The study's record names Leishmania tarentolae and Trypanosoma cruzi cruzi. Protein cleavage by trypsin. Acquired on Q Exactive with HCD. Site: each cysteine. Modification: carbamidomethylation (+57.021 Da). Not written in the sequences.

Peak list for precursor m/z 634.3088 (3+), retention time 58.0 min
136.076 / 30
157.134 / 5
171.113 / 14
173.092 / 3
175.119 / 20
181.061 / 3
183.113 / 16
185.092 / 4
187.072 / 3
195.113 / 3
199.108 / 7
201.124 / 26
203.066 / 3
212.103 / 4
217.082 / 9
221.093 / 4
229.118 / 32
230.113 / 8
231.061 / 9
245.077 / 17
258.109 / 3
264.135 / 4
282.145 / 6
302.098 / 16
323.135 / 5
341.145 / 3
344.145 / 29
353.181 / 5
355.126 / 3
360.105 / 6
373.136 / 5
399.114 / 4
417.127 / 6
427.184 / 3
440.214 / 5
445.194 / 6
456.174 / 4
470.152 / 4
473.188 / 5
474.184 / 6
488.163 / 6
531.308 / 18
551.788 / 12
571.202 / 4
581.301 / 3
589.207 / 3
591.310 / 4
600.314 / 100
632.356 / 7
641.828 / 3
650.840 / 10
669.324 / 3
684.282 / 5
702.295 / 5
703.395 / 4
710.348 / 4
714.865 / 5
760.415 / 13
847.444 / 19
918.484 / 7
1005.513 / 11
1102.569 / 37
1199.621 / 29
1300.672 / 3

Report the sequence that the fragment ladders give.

Given a precursor m/z of 634.3088 and a charge of 3+, the neutral mass equals 1899.905 Da.

y ions in order from the C-terminus, measured from water plus a proton (19.018):
y1 175.119: +156.101 = R
y? 531.308: +356.189 = residues left unassigned
y? 632.356: +101.048 = T
y? 703.395: +71.039 = A
y? 760.415: +57.020 = G
y? 847.444: +87.029 = S
y? 918.484: +71.040 = A
y? 1005.513: +87.029 = S
y? 1102.569: +97.056 = P
y? 1199.621: +97.052 = P
y? 1300.672: +101.051 = T
Taking the last y ion from MH+ leaves 600.24 = residues left unassigned

Take a proton (1.007) as the start and read the b series from the N-terminus:
b2 229.118: +228.111 = a gap that could be D + L/I, or E + V, or M + P
b3 344.145: +115.027 = D
b4 473.188: +129.043 = E
b? 702.295: +229.107 = a gap that could be Q + T

Given the precursor mass, the b ion at 473.188 and the y ion at 1300.672 break bonds that are 128.06 apart: a gap that could be Q, or A + G

From these steps alone: <228.111>DE<128.06>TPPSASGAT<356.189>R.

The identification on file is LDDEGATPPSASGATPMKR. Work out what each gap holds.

LD weighs 228.111, for the gap of 228.111.
GA weighs 128.059, for the gap of 128.06.
PMK weighs 356.188, for the gap of 356.189.
Its calculated mass is 1899.900 Da, and the precursor gives 1899.905.

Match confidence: 0.99
Ion assignments:
600.31	y(12)^2
1102.57	y(11)
229.12	b(2)
344.15	b(3)
1199.62	y(12)
201.12	a(2)
175.12	y(1)
847.44	y(8)
531.31	y(4)
245.08	int DE
302.10	int DEG
171.11	int TP-CO
760.42	y(7)
551.79	y(11)^2
1005.51	y(10)
650.84	y(13)^2
217.08	int DE-CO
231.06	int DD
230.11	int GAT
918.48	y(9)
632.36	y(5)
199.11	int TP
282.15	int PPS
417.13	int DDEG
445.19	a(4)
360.11	int DDE
353.18	int PPSA
684.28	b(7)-H2O
373.14	int DEGA
440.21	int PPSAS
473.19	b(4)
714.87	y(15)^2
702.30	b(7)
212.10	int GAT-H2O
703.40	y(6)
591.31	y(12)-H2O^2
185.09	int PS
264.14	int PPS-H2O
641.83	y(13)-H2O^2
173.09	int AT
203.07	int DD-CO
195.11	int PP
187.07	int EG
1300.67	y(13)
258.11	int EGA